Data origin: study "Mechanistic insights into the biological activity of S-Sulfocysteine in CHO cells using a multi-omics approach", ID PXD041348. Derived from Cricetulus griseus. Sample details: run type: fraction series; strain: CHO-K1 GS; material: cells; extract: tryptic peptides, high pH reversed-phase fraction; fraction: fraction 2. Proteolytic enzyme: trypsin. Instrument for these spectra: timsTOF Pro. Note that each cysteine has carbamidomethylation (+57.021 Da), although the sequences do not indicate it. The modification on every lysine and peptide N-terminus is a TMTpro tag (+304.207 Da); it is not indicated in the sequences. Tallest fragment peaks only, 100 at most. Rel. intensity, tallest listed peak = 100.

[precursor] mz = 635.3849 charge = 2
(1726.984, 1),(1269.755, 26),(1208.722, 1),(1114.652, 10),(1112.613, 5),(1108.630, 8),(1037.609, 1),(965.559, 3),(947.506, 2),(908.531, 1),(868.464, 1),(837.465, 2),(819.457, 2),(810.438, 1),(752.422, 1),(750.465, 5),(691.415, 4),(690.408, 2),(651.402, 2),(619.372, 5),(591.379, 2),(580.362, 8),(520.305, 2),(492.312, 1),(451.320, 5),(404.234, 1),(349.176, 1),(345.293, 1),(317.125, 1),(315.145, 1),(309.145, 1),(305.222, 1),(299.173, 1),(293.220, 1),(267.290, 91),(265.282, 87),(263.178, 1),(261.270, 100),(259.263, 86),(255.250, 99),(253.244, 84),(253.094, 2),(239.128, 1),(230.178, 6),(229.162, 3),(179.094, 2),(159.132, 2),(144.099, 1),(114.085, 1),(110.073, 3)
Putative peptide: GGTVAEK 75%; or something else 25%
Measured neutral mass: 1268.755 Da
Ions assigned: y1 = 451.320, y2 = 580.362, y3 = 651.402, y4 = 750.465, y6 = 908.531, b3 = 520.305, b4 = 619.372, b5 = 690.408, b6 = 819.457, a3 = 492.312, a4 = 591.379